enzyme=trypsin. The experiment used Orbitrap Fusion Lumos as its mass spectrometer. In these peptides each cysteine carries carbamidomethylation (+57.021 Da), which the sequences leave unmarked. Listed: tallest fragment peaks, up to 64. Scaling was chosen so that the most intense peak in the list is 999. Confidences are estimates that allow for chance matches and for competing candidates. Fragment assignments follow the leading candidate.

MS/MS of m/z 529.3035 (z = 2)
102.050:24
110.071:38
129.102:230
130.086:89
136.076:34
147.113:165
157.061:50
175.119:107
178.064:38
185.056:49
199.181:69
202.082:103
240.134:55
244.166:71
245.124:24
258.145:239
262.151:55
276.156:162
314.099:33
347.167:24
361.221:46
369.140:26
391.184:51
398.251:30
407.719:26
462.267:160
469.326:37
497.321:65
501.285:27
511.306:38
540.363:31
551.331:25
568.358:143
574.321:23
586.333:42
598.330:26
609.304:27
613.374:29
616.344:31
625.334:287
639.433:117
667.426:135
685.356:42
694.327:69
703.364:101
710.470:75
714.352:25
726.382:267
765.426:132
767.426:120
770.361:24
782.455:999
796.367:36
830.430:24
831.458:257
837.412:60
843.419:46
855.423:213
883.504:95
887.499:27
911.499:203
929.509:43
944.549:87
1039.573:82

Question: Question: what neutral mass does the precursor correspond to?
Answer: Multiplying (m/z − 1.00728) by 2 gives a neutral mass of 1056.592 Da.

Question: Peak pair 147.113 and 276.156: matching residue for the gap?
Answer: Between the peaks lies a gap of 129.043, matching glutamate (E), for which the residue mass is 129.043.

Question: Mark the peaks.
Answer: y1 (147.113); y2 (276.156); y3 (391.184); b3 (398.251); b4 (497.321); b5 (568.358); b6 (667.426); b7 (782.455); b8 (911.499); y1-18 (129.102); y1-17 (130.086); y2-18 (258.145); b5-17 (551.331); b7-17 (765.426); a4 (469.326); a5 (540.363); a6 (639.433); a8 (883.504)

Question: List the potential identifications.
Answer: RLQVAVDEK (prob. 0.99)
Another precursor seems to contribute: SNETYTVSR (2+), giving y1 (175.119); b2 (202.082); y2 (262.151); y3 (361.221); y4 (462.267); y5 (625.334); y6 (726.382); y7 (855.423)